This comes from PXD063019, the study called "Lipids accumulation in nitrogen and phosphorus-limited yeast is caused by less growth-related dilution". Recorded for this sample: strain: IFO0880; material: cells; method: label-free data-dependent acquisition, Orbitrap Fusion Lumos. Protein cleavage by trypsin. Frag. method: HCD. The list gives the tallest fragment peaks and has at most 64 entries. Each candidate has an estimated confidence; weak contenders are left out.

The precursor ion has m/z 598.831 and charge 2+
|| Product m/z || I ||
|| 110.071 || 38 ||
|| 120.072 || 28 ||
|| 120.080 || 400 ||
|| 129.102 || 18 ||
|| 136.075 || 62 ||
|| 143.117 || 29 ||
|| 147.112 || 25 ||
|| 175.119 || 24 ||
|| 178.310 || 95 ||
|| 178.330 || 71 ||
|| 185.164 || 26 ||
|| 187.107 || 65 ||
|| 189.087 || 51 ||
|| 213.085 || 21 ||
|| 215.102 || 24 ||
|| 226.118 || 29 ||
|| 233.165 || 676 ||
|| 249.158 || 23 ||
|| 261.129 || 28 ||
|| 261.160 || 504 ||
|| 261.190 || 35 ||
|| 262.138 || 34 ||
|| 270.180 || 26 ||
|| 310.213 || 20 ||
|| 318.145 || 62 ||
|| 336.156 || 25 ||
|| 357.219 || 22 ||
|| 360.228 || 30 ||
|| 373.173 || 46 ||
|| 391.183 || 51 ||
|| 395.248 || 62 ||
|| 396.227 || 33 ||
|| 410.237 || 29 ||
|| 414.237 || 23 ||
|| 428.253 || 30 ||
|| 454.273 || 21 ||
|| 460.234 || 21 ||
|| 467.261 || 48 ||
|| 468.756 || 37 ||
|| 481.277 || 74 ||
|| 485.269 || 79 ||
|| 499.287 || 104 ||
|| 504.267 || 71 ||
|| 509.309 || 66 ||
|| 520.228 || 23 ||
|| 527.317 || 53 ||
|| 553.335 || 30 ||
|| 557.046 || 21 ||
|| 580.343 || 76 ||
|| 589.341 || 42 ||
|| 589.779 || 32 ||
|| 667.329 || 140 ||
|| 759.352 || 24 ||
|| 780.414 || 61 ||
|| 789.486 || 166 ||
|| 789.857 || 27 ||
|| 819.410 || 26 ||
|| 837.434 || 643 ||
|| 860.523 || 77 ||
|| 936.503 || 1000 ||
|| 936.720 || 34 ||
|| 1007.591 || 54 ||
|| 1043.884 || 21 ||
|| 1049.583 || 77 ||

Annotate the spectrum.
{"936.503": "y8", "233.165": "a2", "837.434": "y7", "261.160": "b2", "120.080": "immonium F", "667.329": "y5", "1049.583": "y9", "504.267": "y4", "136.075": "immonium Y", "780.414": "y6", "391.183": "y3", "373.173": "y3-H2O", "468.756": "y8++", "262.138": "y2", "360.228": "b3", "270.180": "int(LVG)", "147.112": "y1", "129.102": "y1-H2O"}

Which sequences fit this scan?
FLVGLYLEDK (0.99)

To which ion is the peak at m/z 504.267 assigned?
At m/z 504.267 the ion is y4, which denotes the last 4 residues (LEDK), charge 1+.

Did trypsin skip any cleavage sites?
Missed cleavages: none.